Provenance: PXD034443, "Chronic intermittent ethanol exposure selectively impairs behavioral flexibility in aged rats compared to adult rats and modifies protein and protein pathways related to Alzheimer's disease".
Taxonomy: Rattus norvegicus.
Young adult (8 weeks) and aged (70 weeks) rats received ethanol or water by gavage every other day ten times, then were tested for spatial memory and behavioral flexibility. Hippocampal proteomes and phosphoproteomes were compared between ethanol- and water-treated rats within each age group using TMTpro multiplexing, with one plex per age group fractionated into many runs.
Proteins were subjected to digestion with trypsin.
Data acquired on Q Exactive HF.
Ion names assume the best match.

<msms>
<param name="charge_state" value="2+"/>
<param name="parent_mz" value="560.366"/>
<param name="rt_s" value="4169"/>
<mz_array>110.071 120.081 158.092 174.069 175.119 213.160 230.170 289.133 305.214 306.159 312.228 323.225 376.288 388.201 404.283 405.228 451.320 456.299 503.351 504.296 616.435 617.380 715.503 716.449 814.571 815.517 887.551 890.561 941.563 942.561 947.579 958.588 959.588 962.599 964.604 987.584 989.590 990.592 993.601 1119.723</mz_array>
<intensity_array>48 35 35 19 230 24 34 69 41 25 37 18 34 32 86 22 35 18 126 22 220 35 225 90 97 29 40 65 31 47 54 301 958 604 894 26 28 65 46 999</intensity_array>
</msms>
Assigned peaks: y(1) +R = 175.12, y(2) +M = 306.16, y(3) +V = 405.23, y(4) +V = 504.30, y(5) +I = 617.38, y(6) +V = 716.45, b(1) +(tmtpro)-V = 404.28, b(2) +V = 503.35, b(3) +I = 616.44, b(4) +V = 715.50, b(5) +V = 814.57, y(1)-NH3 = 158.09, y(2)-NH3 = 289.13, y(3)-NH3 = 388.20, a(1) = 376.29, precursor = 1119.72, internal VIV = 312.23, cleaved tag = 305.21
Leading candidate: (tmtpro)-VVIVVMR, fairly confident, 90% / (tmtpro)-VVLVVMR, doubtful, 5%
Modified residues: a TMTpro tag on the N-terminus
Chemical formula: C45[13C]7H95N11[15N]2O11S
Monoisotopic mass: 1118.7170 Da
Matched intensity: 42%
Bond coverage: 6 of 6
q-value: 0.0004